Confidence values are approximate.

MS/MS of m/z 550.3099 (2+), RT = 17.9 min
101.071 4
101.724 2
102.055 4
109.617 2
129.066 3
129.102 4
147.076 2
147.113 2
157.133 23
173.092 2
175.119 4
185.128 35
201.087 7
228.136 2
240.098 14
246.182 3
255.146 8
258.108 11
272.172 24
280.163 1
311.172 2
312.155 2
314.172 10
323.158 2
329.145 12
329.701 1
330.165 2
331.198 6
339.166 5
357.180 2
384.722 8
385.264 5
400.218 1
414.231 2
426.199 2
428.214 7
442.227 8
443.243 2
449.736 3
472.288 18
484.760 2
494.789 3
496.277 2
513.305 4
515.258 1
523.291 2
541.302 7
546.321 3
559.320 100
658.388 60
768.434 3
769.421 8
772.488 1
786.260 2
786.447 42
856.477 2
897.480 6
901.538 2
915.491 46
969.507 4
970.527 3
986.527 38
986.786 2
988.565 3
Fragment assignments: {"y1 +R": 175.119, "y2 +P": 272.172, "y4 +SI": 472.288, "y5 +S": 559.320, "y5(2+)": 280.163, "y6 +V": 658.388, "y6(2+)": 329.701, "y7 +Q": 786.447, "y8 +E": 915.491, "y9 +A": 986.527, "b2 +IA": 185.128, "b3 +E": 314.172, "b4 +Q": 442.227, "b5 +V": 541.302, "y2-17": 255.146, "y7-18": 768.434, "y7-17": 769.421, "y7-18(2+)": 384.722, "y8-18": 897.480, "y8-17(2+)": 449.736, "y9-17": 969.507, "y9-18(2+)": 484.760, "b5-18": 523.291, "a2": 157.133, "a5": 513.305, "internal AE-28": 173.092, "internal AE": 201.087, "internal QV": 228.136, "internal EQ-18": 240.098, "internal EQ": 258.108, "internal AEQ": 329.145, "internal AEQV": 428.214, "Q immonium": 101.071, "E immonium": 102.055}
Peptide call: IAEQVSSIPR
Confidence in the match: secure, 99%
Modified residues: none; Species: Akkermansia muciniphila

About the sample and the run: organism=Akkermansia muciniphila ATCC BAA-835. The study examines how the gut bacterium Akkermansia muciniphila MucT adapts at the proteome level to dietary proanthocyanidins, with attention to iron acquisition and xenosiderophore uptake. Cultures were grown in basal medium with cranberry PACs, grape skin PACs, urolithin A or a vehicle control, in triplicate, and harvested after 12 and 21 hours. Sample details: strain: MucT (ATCC BAA-835); material: cells; medium: basal medium; treatment: vehicle control; time: 12 h. Digestion of the proteins employed trypsin. MS/MS on Orbitrap Exploris 480, fragmentation by HCD.